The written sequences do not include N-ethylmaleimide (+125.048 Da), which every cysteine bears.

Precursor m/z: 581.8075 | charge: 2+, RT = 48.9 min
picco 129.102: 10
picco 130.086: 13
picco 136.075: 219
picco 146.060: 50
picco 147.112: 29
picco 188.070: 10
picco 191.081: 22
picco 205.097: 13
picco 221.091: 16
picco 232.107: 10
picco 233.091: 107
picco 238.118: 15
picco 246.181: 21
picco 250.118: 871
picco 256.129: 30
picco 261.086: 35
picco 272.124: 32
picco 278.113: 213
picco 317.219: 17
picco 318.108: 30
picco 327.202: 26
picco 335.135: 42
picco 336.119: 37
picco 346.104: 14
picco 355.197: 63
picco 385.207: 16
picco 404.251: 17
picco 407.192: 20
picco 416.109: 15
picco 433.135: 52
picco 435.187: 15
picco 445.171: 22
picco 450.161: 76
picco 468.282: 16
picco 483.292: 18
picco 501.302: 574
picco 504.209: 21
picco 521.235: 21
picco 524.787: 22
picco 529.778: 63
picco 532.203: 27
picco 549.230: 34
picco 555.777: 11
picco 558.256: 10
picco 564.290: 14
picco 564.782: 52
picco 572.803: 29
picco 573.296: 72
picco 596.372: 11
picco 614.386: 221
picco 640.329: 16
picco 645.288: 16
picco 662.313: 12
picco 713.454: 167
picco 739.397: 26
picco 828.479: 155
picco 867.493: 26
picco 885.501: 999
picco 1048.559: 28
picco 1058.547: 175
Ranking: {"NYGDVIPSAVK": "high, 99%"}
Elemental formula: C52H83N13O17; Calculated mass: 1161.6030 Da; Bonds covered: 10 of 10; Neutral mass: 1161.600 Da; Order taken from the database: none
Ion assignments:
147.112 y1
246.181 y2
317.219 y3
404.251 y4
501.302 y5
614.386 y6
713.454 y7
828.479 y8
885.501 y9
1048.559 y10
524.787 y10++
278.113 b2
335.135 b3
450.161 b4
549.230 b5
662.313 b6
129.102 y1-H2O
130.086 y1-NH3
483.292 y5-H2O
596.372 y6-H2O
867.493 y9-H2O
261.086 b2-NH3
318.108 b3-NH3
433.135 b4-NH3
532.203 b5-NH3
645.288 b6-NH3
250.118 a2
521.235 a5
572.803 p-H2O++
573.296 p-NH3++
221.091 internal YG
238.118 internal PSA-H2O
256.129 internal PSA
272.124 internal GDV
336.119 internal YGD
355.197 internal PSAV
385.207 internal GDVI
435.187 internal YGDV
136.075 imm Y

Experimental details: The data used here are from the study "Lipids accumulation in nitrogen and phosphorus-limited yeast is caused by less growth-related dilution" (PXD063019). Species listed for the study: Yarrowia lipolytica and Rhodotorula toruloides. Recorded for this sample: strain: IFO0880; material: cells; method: label-free data-dependent acquisition, Orbitrap Fusion Lumos. Proteolytic enzyme: trypsin. Fragmentation was done with HCD.